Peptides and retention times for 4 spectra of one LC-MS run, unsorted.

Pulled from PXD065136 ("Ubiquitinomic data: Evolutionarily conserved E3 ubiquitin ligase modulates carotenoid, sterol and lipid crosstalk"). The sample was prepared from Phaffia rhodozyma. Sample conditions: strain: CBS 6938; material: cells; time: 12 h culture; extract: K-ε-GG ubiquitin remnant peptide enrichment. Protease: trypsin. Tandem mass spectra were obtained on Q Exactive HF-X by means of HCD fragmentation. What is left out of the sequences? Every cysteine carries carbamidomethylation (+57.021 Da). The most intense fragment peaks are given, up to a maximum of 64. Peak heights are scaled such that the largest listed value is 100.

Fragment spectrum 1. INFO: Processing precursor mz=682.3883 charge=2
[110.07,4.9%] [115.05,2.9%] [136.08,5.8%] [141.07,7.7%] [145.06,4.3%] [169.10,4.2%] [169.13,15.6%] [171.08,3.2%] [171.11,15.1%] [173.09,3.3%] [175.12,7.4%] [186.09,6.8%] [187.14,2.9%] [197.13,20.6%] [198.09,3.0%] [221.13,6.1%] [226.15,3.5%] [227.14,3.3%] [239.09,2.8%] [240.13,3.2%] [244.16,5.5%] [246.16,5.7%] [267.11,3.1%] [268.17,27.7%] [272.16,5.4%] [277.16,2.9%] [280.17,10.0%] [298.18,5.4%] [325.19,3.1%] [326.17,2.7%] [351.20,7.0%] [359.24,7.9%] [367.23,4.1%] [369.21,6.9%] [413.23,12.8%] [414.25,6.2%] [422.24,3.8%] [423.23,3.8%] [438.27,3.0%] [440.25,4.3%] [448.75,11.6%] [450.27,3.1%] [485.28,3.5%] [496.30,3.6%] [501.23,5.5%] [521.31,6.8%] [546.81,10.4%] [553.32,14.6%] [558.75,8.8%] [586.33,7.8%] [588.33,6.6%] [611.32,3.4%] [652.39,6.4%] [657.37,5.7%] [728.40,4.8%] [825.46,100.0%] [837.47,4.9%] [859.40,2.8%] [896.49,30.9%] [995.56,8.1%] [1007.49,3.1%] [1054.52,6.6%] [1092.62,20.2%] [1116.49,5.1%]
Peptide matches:
  VATPVAPAATAPAAR: 99%
Peak assignments:
169.10 internal-AP
169.13 internal-PV-CO
171.11 b2
173.09 internal-AT
175.12 y1
197.13 internal-PV
240.13 internal-APA
244.16 a3
246.16 y2
268.17 internal-PVA
272.16 b3
280.17 internal-TPV-H2O
298.18 internal-TPV
351.20 b4-H2O
369.21 b4
413.23 y9++
414.25 y4
448.75 y10++
450.27 b5-H2O
485.28 y5
521.31 b6-H2O
546.81 y12++
586.33 y6
588.33 y13-H2O++
657.37 y7
728.40 y8
825.46 y9
896.49 y10
995.56 y11
1092.62 y12
Eluted at 38.5 min

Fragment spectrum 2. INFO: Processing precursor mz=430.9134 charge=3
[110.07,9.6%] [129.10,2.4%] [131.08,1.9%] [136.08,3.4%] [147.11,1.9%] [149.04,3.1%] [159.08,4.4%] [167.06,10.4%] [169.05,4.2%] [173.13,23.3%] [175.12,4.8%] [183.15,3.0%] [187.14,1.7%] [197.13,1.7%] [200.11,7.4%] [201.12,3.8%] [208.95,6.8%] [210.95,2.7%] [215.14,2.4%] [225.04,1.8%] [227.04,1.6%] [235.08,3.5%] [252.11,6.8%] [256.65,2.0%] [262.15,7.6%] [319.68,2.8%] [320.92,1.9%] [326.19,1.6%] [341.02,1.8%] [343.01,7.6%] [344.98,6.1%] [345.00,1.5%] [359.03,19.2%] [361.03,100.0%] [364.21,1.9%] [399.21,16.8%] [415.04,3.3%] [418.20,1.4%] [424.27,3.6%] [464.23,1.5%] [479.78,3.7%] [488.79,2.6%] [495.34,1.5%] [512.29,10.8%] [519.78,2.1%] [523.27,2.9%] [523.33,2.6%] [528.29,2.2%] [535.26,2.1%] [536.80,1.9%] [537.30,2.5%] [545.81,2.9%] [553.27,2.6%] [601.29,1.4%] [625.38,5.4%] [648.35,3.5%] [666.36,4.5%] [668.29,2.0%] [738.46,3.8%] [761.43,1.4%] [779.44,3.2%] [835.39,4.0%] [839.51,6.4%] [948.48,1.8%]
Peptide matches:
  SLNHTLLLHSR: 99%
Peak assignments:
110.07 imm H
173.13 a2
175.12 y1
200.11 y3++
201.12 b2
256.65 y4++
262.15 y2
326.19 y8+++
364.21 y9+++
399.21 y3
479.78 y8-H2O++
488.79 y8++
512.29 y4
535.26 b5-H2O
536.80 y9-H2O++
537.30 y9-NH3++
545.81 y9++
553.27 b5
625.38 y5
648.35 b6-H2O
666.36 b6
738.46 y6
761.43 b7-H2O
779.44 b7
839.51 y7
Eluted at 33.1 min

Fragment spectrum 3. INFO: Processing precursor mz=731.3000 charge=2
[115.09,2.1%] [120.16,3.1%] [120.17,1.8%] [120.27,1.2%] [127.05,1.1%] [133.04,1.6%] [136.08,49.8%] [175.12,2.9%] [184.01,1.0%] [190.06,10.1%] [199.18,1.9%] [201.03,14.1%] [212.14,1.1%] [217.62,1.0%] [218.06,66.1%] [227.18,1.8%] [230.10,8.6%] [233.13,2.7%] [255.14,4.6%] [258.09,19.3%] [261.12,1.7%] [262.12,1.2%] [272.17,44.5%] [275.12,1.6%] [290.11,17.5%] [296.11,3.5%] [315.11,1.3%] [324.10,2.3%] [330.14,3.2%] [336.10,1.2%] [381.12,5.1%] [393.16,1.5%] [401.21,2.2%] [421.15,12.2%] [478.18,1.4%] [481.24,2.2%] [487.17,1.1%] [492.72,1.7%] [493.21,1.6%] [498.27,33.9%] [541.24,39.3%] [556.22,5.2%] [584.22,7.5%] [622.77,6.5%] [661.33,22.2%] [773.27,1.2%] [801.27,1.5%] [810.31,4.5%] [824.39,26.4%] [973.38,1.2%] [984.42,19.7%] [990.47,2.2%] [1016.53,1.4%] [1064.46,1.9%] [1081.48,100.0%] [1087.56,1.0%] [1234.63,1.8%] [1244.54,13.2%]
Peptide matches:
  GCYPCYYPEPR: 99%
Peak assignments:
133.04 imm C(cam)
136.08 imm Y
175.12 y1
190.06 a2
218.06 b2
230.10 internal-PC-CO
233.13 internal-YP-CO
255.14 y2-NH3
258.09 internal-PC
261.12 internal-YP
272.17 y2
296.11 internal-CY-CO
324.10 internal-CY
381.12 b3
401.21 y3
421.15 internal-CYP
478.18 b4
481.24 y4-NH3
487.17 internal-CYY
492.72 y7++
498.27 y4
541.24 y8++
584.22 internal-YPCY
622.77 y9++
661.33 y5
773.27 a6
801.27 b6
810.31 internal-PCYYPE
824.39 y6
984.42 y7
1064.46 y8-NH3
1081.48 y8
1244.54 y9
Eluted at 54.8 min

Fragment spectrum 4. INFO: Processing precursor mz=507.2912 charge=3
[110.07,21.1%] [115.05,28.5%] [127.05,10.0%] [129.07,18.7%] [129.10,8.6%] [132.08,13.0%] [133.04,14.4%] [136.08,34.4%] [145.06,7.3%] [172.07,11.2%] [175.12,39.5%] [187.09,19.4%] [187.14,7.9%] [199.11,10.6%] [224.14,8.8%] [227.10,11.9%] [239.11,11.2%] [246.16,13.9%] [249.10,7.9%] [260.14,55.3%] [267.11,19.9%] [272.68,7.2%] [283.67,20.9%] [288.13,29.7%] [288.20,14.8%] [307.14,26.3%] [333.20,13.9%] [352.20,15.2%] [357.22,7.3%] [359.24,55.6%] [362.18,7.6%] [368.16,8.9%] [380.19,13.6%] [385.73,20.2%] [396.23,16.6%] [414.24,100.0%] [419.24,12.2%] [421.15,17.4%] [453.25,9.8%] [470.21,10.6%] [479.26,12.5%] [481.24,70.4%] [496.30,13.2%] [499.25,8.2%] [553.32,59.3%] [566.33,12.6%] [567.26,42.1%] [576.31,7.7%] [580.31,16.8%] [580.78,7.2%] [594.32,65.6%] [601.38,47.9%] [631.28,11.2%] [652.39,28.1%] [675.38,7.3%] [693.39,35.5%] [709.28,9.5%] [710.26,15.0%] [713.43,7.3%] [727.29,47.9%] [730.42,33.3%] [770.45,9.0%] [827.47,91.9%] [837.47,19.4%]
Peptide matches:
  LTHEIVPEK[GG]ALR: 99%
Peak assignments:
110.07 imm H
175.12 y1
187.14 a2
199.11 internal-PE-CO
227.10 internal-PE
239.11 internal-TH
249.10 internal-HE-H2O
267.11 internal-HE
288.20 y2
352.20 b3
359.24 y3
362.18 internal-HEI-H2O
368.16 internal-THE
380.19 internal-HEI
414.24 y6++
453.25 a4
479.26 internal-HEIV
481.24 b4
566.33 a5
576.31 b5-H2O
594.32 b5
601.38 y4
675.38 b6-H2O
693.39 b6
730.42 y5
827.47 y6
Eluted at 38.7 min